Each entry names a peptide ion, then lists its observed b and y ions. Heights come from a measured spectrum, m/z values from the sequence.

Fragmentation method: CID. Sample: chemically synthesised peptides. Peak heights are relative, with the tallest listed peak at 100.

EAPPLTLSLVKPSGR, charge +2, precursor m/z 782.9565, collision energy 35
416.225 7 y4
544.320 6 y5
609.324 2 b6
634.390 1 y12^2+
643.389 4 y6
682.917 100 y13^2+
718.435 7 y14^2+
722.408 2 b7
756.473 2 y7
843.505 6 y8
922.524 2 b9
956.589 4 y9
1021.593 5 b10
1057.636 4 y10
1267.773 4 y12

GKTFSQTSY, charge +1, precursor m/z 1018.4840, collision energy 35
287.171 1 b3
370.161 6 y3
434.240 13 b4
498.219 6 y4
521.272 14 b5
585.251 10 y5
649.330 48 b6
732.320 76 y6
750.378 72 b7
833.368 17 y7
837.410 100 b8
961.463 3 y8

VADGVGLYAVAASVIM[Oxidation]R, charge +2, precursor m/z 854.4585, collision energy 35
322.154 5 y2
343.161 4 b4
435.238 20 y3
442.230 11 b5
499.251 3 b6
534.307 30 y4
605.337 2 y11^2+
612.335 20 b7
621.339 84 y5
683.382 2 y13^2+
692.376 80 y6
711.892 3 y14^2+
763.413 100 y7
769.406 4 y15^2+
775.398 28 b8
804.924 2 y16^2+
846.436 9 b9
862.482 32 y8
933.519 63 y9
945.504 46 b10
1016.541 44 b11
1087.578 55 b12
1096.582 76 y10
1174.610 16 b13
1209.666 11 y11
1266.688 56 y12
1273.679 4 b14
1365.756 2 y13
1386.763 7 b15
1422.777 1 y14
1533.798 3 b16

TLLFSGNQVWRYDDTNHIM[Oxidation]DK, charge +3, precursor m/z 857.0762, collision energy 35
328.223 5 b3
409.175 3 y3
437.708 3 y7^2+
475.292 2 b4
495.221 4 y8^2+
522.259 3 y4
562.324 1 b5
651.851 1 b11^2+
659.318 3 y5
712.317 8 y11^2+
733.388 2 b7
773.361 5 y6
790.896 2 b13^2+
805.357 12 y12^2+
848.410 20 b14^2+
874.409 5 y7
918.920 3 y14^2+
955.955 2 b16^2+
960.515 3 b9
975.942 6 y15^2+
989.436 5 y8
1004.453 29 y16^2+
1024.485 7 b17^2+
1047.969 70 y17^2+
1081.027 4 b18^2+
1104.463 7 y9
1121.503 100 y18^2+
1146.594 11 b10
1154.544 4 b19^2+
1178.045 88 y19^2+
1212.058 9 b20^2+
1267.526 2 y10
1580.786 2 b13
1695.812 1 b14

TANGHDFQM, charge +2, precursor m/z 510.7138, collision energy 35
150.058 13 y1
173.092 11 b2
241.111 3 b5^2+
278.117 12 y2
287.135 2 b3
298.625 4 b6^2+
339.139 2 y5^2+
344.156 19 b4
367.650 5 y6^2+
372.159 14 b7^2+
424.671 10 y7^2+
425.185 13 y3
436.188 89 b8^2+
460.190 10 y8^2+
481.215 12 b5
540.212 4 y4
596.242 12 b6
677.271 16 y5
734.293 4 y6
743.311 31 b7
848.336 25 y7
871.369 100 b8

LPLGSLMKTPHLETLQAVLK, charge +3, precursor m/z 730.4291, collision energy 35
211.144 4 b2
260.197 6 y2
324.228 4 b3
381.250 4 b4
430.302 4 y4
451.271 2 y8^2+
468.282 6 b5
471.278 4 b9^2+
507.813 4 y9^2+
558.361 10 y5
576.343 28 y10^2+
581.366 16 b6
588.334 32 b11^2+
624.869 22 y11^2+
644.876 20 b12^2+
671.445 10 y6
675.393 16 y12^2+
709.397 38 b13^2+
712.406 72 b7
739.440 12 y13^2+
759.921 8 b14^2+
772.493 22 y7
804.961 42 y14^2+
816.463 8 b15^2+
840.501 14 b8
861.503 30 y15^2+
880.492 16 b16^2+
901.535 36 y8
905.019 32 y16^2+
916.011 20 b17^2+
933.529 100 y17^2+
941.549 10 b9
965.545 30 b18^2+
990.072 98 y18^2+
1014.619 34 y9
1022.087 16 b19^2+
1038.602 20 b10
1175.661 2 b11
1248.731 12 y11
1349.779 6 y12

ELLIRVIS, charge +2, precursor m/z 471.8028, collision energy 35
219.134 24 y2
243.134 30 b2
318.202 9 y3
350.739 18 y6^2+
356.218 24 b3
362.739 18 b6^2+
419.281 100 b7^2+
587.388 58 y5
625.403 6 b5
700.472 61 y6
724.472 36 b6
837.556 15 b7

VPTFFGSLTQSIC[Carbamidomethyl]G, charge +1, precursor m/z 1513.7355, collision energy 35
564.245 5 y5
592.313 3 b5
665.292 8 y6
736.366 8 b7
849.451 32 b8
865.408 3 y8
922.430 33 y9
950.498 14 b9
1069.498 18 y10
1078.557 61 b10
1165.589 26 b11
1216.567 30 y11
1278.673 100 b12
1317.614 12 y12
1414.667 24 y13
1438.703 71 b13

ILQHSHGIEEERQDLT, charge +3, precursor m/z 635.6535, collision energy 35
227.175 2 b2
233.150 1 y2
355.234 2 b3
358.696 2 b6^2+
387.206 4 b7^2+
443.748 9 b8^2+
445.714 2 y7^2+
476.235 4 y4
492.293 6 b4
508.270 13 b9^2+
510.236 2 y8^2+
572.791 5 b10^2+
579.325 4 b5
595.288 6 y10^2+
663.818 1 y11^2+
707.334 6 y12^2+
715.363 5 b12^2+
716.384 11 b6
761.379 5 y6
773.405 4 b7
775.863 16 y13^2+
779.392 6 b13^2+
836.906 63 b14^2+
839.893 21 y14^2+
886.489 3 b8
890.421 6 y7
893.448 100 b15^2+
896.435 11 y15^2+
1019.464 7 y8
1189.570 1 y10

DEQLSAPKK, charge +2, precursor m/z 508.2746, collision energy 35
147.113 3 y1
245.077 29 b2
275.208 4 y2
372.261 47 y3
373.135 59 b3
386.240 22 y7^2+
443.298 41 y4
450.761 50 y8^2+
486.219 25 b4
530.330 100 y5
573.251 9 b5
643.414 77 y6
644.289 31 b6
771.472 40 y7
869.436 1 b8